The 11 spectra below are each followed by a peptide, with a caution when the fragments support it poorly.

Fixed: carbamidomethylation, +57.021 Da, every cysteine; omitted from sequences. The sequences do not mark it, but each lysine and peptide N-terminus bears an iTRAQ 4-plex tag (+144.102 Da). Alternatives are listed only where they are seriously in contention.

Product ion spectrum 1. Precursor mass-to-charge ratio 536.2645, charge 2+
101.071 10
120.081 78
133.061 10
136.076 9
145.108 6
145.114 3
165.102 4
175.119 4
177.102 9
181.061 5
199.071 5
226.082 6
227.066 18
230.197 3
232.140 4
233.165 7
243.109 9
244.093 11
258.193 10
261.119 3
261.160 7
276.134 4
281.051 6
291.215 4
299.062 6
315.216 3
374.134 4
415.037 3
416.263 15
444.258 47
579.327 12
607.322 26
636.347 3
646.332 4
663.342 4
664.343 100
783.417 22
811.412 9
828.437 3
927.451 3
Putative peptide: unknown

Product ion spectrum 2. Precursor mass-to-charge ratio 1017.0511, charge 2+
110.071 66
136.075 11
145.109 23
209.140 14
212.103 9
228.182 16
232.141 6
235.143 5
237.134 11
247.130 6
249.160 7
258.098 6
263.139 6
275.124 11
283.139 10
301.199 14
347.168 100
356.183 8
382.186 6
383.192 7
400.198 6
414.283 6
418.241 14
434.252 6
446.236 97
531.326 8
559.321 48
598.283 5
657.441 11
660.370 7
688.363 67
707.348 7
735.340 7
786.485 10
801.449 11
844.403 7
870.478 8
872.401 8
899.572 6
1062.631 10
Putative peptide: no reliable match

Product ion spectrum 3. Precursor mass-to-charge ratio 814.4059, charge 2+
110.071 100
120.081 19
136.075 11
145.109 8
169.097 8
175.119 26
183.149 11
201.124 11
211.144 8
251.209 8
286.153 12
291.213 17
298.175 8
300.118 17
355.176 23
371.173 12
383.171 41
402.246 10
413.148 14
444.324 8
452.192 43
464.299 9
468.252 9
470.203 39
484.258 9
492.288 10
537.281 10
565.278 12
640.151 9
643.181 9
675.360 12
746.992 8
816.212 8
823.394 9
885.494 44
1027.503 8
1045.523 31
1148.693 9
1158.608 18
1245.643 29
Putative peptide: none found

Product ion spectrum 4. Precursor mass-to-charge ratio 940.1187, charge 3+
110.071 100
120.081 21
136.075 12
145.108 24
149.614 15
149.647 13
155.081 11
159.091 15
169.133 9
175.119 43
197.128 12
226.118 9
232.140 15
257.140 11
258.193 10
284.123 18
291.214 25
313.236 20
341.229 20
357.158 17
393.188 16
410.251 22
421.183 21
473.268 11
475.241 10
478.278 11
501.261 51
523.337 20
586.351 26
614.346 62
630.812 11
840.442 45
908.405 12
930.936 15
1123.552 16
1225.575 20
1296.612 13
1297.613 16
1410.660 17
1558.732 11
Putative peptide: no peptide assigned

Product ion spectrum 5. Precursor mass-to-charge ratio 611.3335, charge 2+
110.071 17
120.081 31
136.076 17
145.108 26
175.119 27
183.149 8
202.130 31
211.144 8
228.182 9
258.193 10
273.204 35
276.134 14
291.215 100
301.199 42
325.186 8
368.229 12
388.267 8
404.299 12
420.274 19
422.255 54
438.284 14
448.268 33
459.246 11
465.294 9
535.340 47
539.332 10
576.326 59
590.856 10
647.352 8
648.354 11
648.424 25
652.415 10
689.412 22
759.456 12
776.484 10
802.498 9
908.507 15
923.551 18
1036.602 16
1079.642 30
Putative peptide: no confident match

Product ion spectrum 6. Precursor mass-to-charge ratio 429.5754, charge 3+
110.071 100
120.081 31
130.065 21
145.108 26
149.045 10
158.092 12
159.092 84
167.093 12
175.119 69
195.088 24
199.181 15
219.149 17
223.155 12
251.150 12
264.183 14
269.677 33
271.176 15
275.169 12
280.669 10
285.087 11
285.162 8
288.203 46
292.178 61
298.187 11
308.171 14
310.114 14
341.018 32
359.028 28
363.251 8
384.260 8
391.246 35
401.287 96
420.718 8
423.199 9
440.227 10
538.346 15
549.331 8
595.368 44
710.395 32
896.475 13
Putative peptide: VFYMNSLLR
Chance of being right: 35%
Competing matches: n/a
Interpreted peaks: {"F immonium": 120.081, "cleaved tag": 145.108, "y1-NH3": 158.092, "y1": 175.119, "y2-NH3": 271.176, "y2": 288.203, "a2": 363.251, "y3-NH3": 384.260, "b2": 391.246, "y3": 401.287, "y7-NH3++": 440.227}

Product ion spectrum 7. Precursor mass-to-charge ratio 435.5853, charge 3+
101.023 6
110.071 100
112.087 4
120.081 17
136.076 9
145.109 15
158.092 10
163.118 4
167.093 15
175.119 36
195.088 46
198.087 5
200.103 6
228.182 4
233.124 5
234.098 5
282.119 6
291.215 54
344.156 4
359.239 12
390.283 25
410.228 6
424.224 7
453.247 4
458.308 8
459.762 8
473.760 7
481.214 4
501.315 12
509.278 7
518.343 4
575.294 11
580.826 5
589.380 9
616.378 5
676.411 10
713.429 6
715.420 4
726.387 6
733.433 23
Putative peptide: STLGSRAEALR
Chance of being right: 45%
Competing matches: n/a
Interpreted peaks: {"R-NH3 immonium": 112.087, "cleaved tag": 145.109, "y1-NH3": 158.092, "y1": 175.119, "y3": 359.239, "b8++": 473.760, "b9++": 509.278, "y6": 715.420}

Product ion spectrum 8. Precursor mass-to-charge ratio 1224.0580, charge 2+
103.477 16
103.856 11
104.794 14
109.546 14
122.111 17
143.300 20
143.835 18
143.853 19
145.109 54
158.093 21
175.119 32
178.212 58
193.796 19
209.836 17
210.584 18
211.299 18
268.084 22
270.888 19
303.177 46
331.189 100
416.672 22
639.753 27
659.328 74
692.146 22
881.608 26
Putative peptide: no reliable match

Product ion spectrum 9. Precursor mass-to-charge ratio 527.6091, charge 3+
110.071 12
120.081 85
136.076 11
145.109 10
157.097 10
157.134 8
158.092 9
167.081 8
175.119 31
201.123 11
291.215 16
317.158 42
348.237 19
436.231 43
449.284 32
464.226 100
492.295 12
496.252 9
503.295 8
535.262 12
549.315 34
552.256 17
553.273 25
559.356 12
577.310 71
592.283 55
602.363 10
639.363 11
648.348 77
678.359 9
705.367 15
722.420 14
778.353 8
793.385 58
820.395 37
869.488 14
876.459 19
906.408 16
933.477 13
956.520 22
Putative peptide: AM[Oxidation]ATLGIDYVNPR
Chance of being right: 40%
Competing matches: n/a
Interpreted peaks: {"Y immonium": 136.076, "cleaved tag": 145.109, "y1-NH3": 158.092, "y1": 175.119, "b4": 535.262, "b5": 648.348, "b6": 705.367, "y7": 876.459, "b8": 933.477}

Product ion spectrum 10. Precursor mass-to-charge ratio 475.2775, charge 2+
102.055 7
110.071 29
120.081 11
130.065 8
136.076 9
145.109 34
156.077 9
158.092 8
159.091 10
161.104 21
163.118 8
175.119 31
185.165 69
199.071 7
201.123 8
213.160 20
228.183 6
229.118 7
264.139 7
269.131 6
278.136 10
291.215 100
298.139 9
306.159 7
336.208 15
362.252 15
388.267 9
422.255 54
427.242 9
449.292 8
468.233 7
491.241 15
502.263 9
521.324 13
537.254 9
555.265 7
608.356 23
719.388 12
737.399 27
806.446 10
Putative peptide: unassigned

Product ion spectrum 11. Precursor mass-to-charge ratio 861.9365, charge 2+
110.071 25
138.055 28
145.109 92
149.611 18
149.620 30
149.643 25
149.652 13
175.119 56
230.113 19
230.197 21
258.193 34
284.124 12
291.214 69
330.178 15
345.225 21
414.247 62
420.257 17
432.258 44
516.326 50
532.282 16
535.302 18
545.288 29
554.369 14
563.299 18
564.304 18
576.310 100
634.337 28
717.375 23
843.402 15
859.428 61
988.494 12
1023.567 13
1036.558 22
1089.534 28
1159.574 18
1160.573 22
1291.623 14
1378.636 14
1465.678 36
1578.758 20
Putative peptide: LSSMSSFDHTTLPR
Chance of being right: 70%
Competing matches: n/a
Interpreted peaks: {"H immonium": 110.071, "cleaved tag": 145.109, "y1": 175.119, "a1": 230.197, "b1": 258.193, "b2": 345.225, "b3-H2O": 414.247, "b3": 432.258, "a4": 535.302, "b4-H2O": 545.288, "b4": 563.299, "y10": 1160.573, "y11": 1291.623, "y12": 1378.636, "y13": 1465.678}

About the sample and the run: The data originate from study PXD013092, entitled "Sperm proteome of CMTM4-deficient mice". Species: Mus musculus. Sample conditions: material: sperm; itraq mix: Cmtm4 knockout and wild type. Protein digestion was performed with trypsin. For these measurements the instrument was Q Exactive.